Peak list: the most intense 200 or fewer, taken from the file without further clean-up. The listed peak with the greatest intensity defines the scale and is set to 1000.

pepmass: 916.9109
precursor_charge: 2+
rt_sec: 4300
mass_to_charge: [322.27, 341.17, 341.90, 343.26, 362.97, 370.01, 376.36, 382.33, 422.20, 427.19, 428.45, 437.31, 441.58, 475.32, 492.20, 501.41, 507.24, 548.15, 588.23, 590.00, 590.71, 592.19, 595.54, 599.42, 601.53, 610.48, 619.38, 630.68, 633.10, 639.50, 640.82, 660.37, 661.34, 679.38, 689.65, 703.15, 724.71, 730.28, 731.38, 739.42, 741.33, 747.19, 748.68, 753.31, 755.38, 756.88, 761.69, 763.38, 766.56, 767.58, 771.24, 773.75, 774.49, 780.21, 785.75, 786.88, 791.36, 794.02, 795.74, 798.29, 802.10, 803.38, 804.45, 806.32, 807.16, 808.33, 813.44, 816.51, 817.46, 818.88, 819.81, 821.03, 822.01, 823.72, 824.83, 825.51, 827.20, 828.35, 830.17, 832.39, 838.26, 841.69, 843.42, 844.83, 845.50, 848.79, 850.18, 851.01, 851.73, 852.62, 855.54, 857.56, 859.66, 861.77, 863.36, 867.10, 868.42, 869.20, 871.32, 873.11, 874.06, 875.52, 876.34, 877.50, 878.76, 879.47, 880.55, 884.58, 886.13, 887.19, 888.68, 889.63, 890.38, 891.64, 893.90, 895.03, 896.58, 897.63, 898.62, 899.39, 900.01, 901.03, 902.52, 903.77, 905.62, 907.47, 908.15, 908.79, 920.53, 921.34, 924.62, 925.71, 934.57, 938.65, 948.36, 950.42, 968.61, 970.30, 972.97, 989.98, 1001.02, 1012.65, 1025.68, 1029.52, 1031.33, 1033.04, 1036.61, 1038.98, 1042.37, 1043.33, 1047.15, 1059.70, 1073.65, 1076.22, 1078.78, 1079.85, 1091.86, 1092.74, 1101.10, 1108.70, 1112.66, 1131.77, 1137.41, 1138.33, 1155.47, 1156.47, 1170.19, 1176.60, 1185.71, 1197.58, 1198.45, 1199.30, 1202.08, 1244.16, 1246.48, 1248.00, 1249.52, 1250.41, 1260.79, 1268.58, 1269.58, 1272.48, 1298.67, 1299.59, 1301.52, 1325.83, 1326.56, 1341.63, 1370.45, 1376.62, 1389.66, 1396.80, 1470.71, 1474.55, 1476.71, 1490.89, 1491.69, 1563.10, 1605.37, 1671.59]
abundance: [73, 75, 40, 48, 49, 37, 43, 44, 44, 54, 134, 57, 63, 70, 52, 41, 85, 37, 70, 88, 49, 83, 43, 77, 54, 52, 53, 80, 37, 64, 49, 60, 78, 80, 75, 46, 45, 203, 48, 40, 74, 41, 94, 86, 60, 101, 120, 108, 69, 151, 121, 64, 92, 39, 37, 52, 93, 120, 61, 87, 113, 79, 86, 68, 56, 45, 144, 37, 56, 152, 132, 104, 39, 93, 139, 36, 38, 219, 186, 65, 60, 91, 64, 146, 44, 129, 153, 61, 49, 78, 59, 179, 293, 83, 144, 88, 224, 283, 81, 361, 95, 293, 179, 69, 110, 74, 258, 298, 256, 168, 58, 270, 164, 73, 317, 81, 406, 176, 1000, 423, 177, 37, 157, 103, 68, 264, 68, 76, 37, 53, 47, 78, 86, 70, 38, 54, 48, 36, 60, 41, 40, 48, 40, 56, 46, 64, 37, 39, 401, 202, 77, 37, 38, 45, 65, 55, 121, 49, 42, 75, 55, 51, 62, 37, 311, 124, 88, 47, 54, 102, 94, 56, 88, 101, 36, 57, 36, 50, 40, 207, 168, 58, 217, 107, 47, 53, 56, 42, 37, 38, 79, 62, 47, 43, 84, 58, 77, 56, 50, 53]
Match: SDYAQLLEDM[+31.9898]QNAFR
Estimated confidence: tentative
Explained peaks:
322.27: y2
507.24: y4
548.15: b5-NH3
660.37: b6-H2O
661.34: b6-NH3
791.36: b7
798.29: y6
873.11: y14^2+
902.52: b8-H2O
920.53: b8
1042.37: y8
1043.33: y8 isotope
1155.47: y9
1156.47: y9 isotope
1268.58: y10
1269.58: y10 isotope
1326.56: b11

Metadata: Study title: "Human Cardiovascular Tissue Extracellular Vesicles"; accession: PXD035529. Recorded for this sample: organism: Homo sapiens; material: carotid artery tissue extracellular vesicles. Digested with trypsin. Fragmentation: CID; instrument: Orbitrap Fusion Lumos. Fragments were measured at unit resolution, so match them within 0.5 m/z.